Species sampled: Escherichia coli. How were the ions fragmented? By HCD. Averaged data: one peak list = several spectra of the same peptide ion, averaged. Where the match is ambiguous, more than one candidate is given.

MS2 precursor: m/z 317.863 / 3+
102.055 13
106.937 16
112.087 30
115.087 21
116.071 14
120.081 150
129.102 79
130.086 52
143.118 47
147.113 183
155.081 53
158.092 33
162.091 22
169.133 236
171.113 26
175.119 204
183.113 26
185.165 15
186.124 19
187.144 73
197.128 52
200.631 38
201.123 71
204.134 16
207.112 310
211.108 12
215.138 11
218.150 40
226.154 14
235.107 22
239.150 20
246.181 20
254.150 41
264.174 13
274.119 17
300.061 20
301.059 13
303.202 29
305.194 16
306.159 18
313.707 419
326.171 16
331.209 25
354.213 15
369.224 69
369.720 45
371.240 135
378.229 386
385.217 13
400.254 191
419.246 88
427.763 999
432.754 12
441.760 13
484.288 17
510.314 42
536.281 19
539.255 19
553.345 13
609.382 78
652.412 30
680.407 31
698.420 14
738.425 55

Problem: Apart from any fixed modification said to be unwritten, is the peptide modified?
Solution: No, none.

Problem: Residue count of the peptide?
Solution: It contains 8 residues.

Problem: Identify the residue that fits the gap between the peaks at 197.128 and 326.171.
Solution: The difference is 129.043, which corresponds to glutamate (E), residue mass 129.043.

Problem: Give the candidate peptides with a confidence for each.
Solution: PVEVRPVR
Confidence in the match: very strong, 99%

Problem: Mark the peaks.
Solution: [(427.76, "y7^2"), (313.71, "y5^2"), (378.23, "y6^2"), (169.13, "a2"), (175.12, "y1"), (371.24, "y3"), (419.25, "y7-NH3^2"), (609.38, "y5-NH3"), (369.22, "y6-H2O^2"), (738.43, "y6-NH3"), (197.13, "b2"), (369.72, "y6-H2O^2 M+1"), (510.31, "y4-NH3"), (158.09, "y1-NH3"), (112.09, "Imm-R-NH3"), (186.12, "y3^2"), (484.29, "VEVR internal"), (326.17, "b3"), (305.19, "y5-NH3^2"), (354.21, "y3-NH3"), (102.06, "Imm-E"), (385.22, "EVR internal"), (264.17, "y4^2")]

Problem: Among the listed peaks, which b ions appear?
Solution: b2 and b3.

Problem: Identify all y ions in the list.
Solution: y1, y3, y4, y5, y6 and y7.

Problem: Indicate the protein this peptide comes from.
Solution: Small ribosomal subunit protein uS7 (rpsG, P02359), residues 88 to 95.

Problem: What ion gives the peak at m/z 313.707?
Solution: m/z 313.707 is labelled y5^2, which refers to the last 5 residues (VRPVR), charge 2+.